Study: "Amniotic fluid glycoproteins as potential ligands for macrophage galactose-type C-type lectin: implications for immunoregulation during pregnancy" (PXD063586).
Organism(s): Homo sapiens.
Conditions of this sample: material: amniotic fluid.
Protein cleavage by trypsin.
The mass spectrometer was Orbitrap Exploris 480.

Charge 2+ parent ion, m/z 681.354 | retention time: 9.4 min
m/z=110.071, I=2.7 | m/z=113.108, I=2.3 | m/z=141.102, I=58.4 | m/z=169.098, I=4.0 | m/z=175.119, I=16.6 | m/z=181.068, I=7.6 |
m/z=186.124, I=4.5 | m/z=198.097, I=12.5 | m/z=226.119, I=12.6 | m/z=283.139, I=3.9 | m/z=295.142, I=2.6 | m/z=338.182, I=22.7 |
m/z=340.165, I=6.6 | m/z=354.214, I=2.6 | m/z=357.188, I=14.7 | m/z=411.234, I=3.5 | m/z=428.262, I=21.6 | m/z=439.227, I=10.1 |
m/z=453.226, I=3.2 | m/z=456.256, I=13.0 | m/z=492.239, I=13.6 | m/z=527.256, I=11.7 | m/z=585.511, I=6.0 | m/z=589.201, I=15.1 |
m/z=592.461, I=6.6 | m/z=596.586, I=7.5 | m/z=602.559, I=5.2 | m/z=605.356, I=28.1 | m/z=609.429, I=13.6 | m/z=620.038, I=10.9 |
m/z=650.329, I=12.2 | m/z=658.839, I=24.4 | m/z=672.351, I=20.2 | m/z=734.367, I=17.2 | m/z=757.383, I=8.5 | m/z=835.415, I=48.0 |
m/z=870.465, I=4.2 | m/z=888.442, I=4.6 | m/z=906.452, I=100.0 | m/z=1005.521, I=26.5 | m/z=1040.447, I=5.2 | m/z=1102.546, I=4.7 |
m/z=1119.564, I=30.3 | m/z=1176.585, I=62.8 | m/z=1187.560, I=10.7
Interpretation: (+57.02)-KGNVATEISTER (0.65) / K(+57.02)GNVATEISTER (0.25)
The doubt is over which residue is modified.
Protein: Apolipoprotein B-100 (APOB, P04114); Species: Homo sapiens; Precursor neutral mass: 1360.693 Da
Matched peaks for the first candidate: {"175.119": "y1", "186.124": "b1", "226.119": "b2-NH3", "340.165": "b3-NH3", "357.188": "b3", "428.262": "a4", "439.227": "b4-NH3", "456.256": "b4", "492.239": "y4", "672.351": "precursor-H2O++", "734.367": "y6", "757.383": "b7", "835.415": "y7", "870.465": "b8", "888.442": "y8-H2O", "906.452": "y8", "1005.521": "y9", "1102.546": "y10-NH3", "1119.564": "y10", "1176.585": "y11"}